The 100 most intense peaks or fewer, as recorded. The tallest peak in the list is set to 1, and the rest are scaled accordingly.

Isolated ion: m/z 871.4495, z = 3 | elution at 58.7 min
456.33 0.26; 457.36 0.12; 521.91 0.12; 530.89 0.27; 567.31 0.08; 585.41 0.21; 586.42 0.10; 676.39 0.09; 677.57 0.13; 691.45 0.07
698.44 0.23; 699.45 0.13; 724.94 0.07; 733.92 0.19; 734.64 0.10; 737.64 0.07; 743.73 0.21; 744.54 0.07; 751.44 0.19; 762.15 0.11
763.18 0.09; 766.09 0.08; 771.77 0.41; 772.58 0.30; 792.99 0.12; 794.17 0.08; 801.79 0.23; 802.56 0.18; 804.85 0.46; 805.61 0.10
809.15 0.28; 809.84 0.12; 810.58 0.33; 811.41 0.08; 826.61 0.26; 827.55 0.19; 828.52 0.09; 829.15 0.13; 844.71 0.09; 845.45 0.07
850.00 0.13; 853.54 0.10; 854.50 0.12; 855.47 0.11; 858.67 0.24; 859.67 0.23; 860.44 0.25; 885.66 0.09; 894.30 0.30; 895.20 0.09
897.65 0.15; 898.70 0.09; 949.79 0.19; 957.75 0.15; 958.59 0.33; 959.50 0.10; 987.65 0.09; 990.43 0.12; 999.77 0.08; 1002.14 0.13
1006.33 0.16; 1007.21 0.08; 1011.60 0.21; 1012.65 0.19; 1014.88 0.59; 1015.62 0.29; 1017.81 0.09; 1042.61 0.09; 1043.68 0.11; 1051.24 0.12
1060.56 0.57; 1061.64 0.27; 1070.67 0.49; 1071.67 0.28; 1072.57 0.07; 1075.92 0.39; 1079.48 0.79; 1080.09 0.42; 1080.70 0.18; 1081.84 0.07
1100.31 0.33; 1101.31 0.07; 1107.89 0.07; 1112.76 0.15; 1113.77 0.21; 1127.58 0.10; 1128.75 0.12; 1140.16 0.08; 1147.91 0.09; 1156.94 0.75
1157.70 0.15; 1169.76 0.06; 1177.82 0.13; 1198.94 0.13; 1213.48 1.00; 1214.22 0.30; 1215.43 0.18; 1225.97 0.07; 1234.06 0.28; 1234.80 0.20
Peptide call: IAPM[+15.9949]EHVYLGPEFTNAQIEPVLK - very high, 98%
Molecular formula: C120H186N28O35S
Calculated mass: 2611.3356 Da
Precursor error: -3.4 ppm
Intensity explained: 29%
Backbone bonds with an ion: 10 of 22
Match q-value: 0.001
Observed mass: 2611.327 Da
Stretches of unproven order: I1-L9, P11-E12, P20-K23
Peak assignments: 1079.48 is b19^2+; 1014.88 is b18^2+; 1070.67 is b9; 771.77 is y14^2+; 894.30 is b16^2+; 1071.67 is b9 M+1; 456.33 is y4; 826.61 is y7; 858.67 is b15^2+; 698.44 is y6; 801.79 is b14^2+; 585.41 is y5; 1011.60 is y9; 743.73 is y13^2+; 897.65 is y8; 1112.76 is y10; 677.57 is b12^2+; 699.45 is y6 M+1; 1127.58 is b10 or b20^2+; 586.42 is y5 M+1; 898.70 is y8 M+1; 567.31 is y5-H2O

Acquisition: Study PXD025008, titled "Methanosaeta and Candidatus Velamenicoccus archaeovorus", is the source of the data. The protein sample was treated with trypsin for digestion. Acquisition details: instrument LTQ Orbitrap Velos, fragmentation CID. Fragment m/z values are accurate only to about 0.5.